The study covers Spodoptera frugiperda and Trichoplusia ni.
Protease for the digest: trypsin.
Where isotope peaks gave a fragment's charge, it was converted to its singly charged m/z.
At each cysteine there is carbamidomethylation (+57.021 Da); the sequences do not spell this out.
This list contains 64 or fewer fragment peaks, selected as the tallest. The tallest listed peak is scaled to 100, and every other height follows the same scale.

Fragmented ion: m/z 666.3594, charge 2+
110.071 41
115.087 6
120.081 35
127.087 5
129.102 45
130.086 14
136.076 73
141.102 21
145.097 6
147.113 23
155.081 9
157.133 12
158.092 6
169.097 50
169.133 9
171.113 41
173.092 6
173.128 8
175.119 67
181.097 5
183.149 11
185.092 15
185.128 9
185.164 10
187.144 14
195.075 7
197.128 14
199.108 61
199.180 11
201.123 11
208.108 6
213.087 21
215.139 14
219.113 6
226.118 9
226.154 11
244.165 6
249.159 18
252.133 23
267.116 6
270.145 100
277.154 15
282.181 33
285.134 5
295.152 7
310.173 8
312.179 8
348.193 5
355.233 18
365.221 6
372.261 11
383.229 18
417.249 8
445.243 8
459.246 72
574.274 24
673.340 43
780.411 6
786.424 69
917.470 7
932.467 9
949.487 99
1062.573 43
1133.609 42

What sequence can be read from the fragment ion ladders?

The precursor ion (m/z 666.3594, charge 2+) has a neutral mass of 1330.704 Da.

y ladder, starting at 19.018 for water plus a proton, read from the C-terminus:
y1 175.119: +156.101 = R
y2 312.179: +137.060 = H
y3 459.246: +147.067 = F
y4 574.274: +115.028 = D
y5 673.340: +99.066 = V
y6 786.424: +113.084 = L/I
y7 949.487: +163.063 = Y
y8 1062.573: +113.086 = L/I
y9 1133.609: +71.036 = A
Gap between the last y ion and the whole peptide (MH+): 198.10 = a gap that may be P + T (this step gives no order)

b series, N-terminal end first, starting from the mass of a proton (1.007):
b2 199.108: +198.101 = a gap that may be P + T (this step gives no order)
b3 270.145: +71.037 = A
b4 383.229: +113.084 = L/I

Sequence with mass gaps: [198.101]ALYLVDFHR. Read L as L or I.

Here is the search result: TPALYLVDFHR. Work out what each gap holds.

The gap of 198.101 is TP, calculated 198.100.
The whole peptide comes to 1330.703 Da, against 1330.704 measured.

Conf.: confident, 99%
Assignments:
b3: 270.145
y7: 949.487
imm Y: 136.076
y3: 459.246
y6: 786.424
y1: 175.119
b2: 199.108
internal PA: 169.097
y5: 673.340
y8: 1062.573
y9: 1133.609
imm H: 110.071
a2: 171.113
imm F: 120.081
internal PAL: 282.181
y4: 574.274
b3-H2O: 252.133
internal PA-CO: 141.102
b4: 383.229
a4: 355.233
internal LY-CO: 249.159
internal LY: 277.154
internal AL-CO: 157.133
internal AL: 185.128
y7-NH3: 932.467
y2: 312.179
internal PALY: 445.243
y2-NH3: 295.152
y1-NH3: 158.092
b4-H2O: 365.221
internal ALY: 348.193
internal FH: 285.134
b2-H2O: 181.097